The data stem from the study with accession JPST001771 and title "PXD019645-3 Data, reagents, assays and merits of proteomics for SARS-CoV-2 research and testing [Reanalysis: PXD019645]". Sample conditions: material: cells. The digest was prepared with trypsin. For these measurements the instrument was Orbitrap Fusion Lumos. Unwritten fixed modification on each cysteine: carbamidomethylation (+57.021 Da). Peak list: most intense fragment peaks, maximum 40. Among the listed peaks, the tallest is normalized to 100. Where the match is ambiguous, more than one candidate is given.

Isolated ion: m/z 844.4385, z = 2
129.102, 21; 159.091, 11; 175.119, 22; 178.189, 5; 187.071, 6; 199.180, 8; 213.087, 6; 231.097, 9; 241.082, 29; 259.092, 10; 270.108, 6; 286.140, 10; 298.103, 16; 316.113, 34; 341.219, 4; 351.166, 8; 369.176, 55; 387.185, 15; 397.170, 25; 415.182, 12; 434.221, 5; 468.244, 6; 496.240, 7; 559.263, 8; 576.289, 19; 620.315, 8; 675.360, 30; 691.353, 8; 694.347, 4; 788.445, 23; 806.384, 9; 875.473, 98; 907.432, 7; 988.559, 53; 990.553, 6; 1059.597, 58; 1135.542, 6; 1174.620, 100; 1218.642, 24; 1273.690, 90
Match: EEGVVDALSIVCQLR
Posterior probability: 0.99
Also possible: none found
Precursor error: +0.8 ppm
Intensity explained: 76%
Bonds covered: 11 of 14
Neutral mass: 1686.862 Da
Stretches of unproven order: C12-L14
Peak annotations: 175.119 (y1), 576.289 (y4), 675.360 (y5), 788.445 (y6), 875.473 (y7), 988.559 (y8), 1059.597 (y9), 1174.620 (y10), 1273.690 (y11), 259.092 (b2), 316.113 (b3), 415.182 (b4), 559.263 (y4-NH3), 241.082 (b2-H2O), 298.103 (b3-H2O), 397.170 (b4-H2O), 496.240 (b5-H2O), 231.097 (a2), 387.185 (a4), 187.071 (internal-EG), 286.140 (internal-EGV)